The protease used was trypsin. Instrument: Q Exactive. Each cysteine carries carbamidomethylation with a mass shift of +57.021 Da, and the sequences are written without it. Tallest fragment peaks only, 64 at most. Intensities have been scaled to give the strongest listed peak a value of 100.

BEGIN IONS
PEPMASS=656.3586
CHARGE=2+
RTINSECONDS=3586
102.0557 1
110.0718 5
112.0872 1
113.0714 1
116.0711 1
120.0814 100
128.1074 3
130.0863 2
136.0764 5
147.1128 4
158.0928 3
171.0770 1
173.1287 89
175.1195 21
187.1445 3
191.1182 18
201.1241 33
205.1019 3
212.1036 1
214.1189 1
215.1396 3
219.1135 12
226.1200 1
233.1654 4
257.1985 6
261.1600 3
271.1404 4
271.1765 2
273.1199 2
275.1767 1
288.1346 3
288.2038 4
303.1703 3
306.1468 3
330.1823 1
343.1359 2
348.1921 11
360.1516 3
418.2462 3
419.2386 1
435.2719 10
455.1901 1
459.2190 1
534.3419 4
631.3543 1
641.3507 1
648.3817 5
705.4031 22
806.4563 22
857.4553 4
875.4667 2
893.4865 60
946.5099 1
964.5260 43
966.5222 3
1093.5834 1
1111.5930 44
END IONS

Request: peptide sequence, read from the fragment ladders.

The precursor m/z of 656.3586 at charge 2+ translates to a neutral mass of 1310.703 Da.

y ladder from the C-terminus, baseline water + proton = 19.018:
y1 175.1195: +156.1017 = R
y2 288.2038: +113.0843 = L/I
y3 435.2719: +147.0681 = F
y4 534.3419: +99.0700 = V
y5 648.3817: +114.0398 = N
y6 705.4031: +57.0214 = G
y7 806.4563: +101.0532 = T
y8 893.4865: +87.0302 = S
y9 964.5260: +71.0395 = A
y10 1111.5930: +147.0670 = F
Remaining mass between the last y ion and MH+: 200.12 = a gap, perhaps L/I + S, or T + V

From a start of one proton (1.007), the b ions read from the N-terminal end:
b2 201.1241: +200.1168 = a gap, perhaps L/I + S, or T + V
b3 348.1921: +147.0680 = F

Sequence with mass gaps: [gap 200.1168]FASTGNVFLR. Read L as L or I.

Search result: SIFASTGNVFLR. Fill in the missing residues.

SI accounts for the 200.1168 gap (calc. 200.116).
Whole peptide: calculated 1310.698 Da, measured 1310.703.

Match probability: 99%
Ions assigned: 175.1195 [y1]; 288.2038 [y2]; 435.2719 [y3]; 534.3419 [y4]; 648.3817 [y5]; 705.4031 [y6]; 806.4563 [y7]; 893.4865 [y8]; 964.5260 [y9]; 1111.5930 [y10]; 201.1241 [b2]; 348.1921 [b3]; 158.0928 [y1-NH3]; 271.1765 [y2-NH3]; 418.2462 [y3-NH3]; 631.3543 [y5-NH3]; 946.5099 [y9-H2O]; 1093.5834 [y10-H2O]; 330.1823 [b3-H2O]; 173.1287 [a2]; 191.1182 [int. FA-CO]; 214.1189 [int. NV]; 219.1135 [int. FA]; 233.1654 [int. IF-CO]; 261.1600 [int. IF]; 271.1404 [int. GNV]; 273.1199 [int. TGN]; 288.1346 [int. FAS-H2O]; 306.1468 [int. FAS]; 360.1516 [int. STGN]; 112.0872 [R-NH3 immonium]; 120.0814 [F immonium]